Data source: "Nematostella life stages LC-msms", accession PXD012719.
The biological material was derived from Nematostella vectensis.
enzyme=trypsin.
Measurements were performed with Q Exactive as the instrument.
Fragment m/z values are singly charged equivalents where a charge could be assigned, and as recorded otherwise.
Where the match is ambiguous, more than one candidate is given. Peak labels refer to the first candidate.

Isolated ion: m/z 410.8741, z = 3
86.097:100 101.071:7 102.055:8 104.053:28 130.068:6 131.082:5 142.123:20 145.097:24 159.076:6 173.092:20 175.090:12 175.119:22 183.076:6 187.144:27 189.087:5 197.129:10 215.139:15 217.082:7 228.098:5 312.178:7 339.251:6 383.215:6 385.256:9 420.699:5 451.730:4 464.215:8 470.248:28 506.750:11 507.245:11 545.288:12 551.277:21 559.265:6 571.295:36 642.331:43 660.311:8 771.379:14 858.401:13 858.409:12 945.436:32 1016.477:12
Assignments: 102.055 = Imm-E, 175.119 = y1, 642.331 = b6
Call: TTSSHKEGVER - 60%
Observed mass: 1229.600 Da